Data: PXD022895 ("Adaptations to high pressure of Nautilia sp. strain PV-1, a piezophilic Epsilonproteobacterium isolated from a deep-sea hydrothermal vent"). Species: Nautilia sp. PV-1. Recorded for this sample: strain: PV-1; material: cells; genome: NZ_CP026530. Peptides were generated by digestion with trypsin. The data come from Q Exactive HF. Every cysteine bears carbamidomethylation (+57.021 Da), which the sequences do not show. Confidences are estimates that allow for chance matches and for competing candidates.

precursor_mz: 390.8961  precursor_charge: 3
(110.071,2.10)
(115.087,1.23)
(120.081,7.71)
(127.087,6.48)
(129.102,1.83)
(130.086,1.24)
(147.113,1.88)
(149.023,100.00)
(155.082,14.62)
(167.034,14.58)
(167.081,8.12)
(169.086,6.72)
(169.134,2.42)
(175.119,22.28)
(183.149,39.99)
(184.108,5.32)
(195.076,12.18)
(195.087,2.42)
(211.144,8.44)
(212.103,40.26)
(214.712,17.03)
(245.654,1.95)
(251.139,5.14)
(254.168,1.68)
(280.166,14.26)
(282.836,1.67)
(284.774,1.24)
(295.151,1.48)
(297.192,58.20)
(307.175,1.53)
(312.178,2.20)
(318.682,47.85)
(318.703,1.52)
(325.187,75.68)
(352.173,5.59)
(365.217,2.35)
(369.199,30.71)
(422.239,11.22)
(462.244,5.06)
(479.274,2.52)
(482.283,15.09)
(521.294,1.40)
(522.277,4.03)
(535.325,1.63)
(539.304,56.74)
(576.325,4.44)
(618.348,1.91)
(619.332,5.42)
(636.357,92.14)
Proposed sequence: (+26.02)-QGIPIPGIGHR
Confidence: 0.90
Calculated mass: 1169.6669 Da | Backbone bonds with an ion: 10 of 10 | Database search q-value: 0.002 | Protein match: ATP-citrate synthase (ATP-citrate (Pro-S-)-lyase) (NAMH_0714, B9L917) | Protein positions: 481-491 | Precursor neutral mass: 1169.666 Da | Order taken from the database: none
Interpreted peaks: 636.357 (y6); 325.187 (b3); 297.192 (a3); 539.304 (y5); 318.682 (y6^2+); 212.103 (b2); 183.149 (internal-IP-CO); 369.199 (y3); 175.119 (y1); 482.283 (y4); 155.082 (b1); 195.076 (b2-NH3); 422.239 (b4); 211.144 (internal-IP); 127.087 (a1); 352.173 (y3-NH3); 619.332 (y6-NH3); 184.108 (a2); 462.244 (internal-PGIGH); 522.277 (y5-NH3); 195.087 (internal-GH); 365.217 (internal-PIPG); 312.178 (y2); 110.071 (H immonium); 282.836 (y8^3+); 535.325 (b5); 307.175 (b3-H2O); 295.151 (y2-NH3)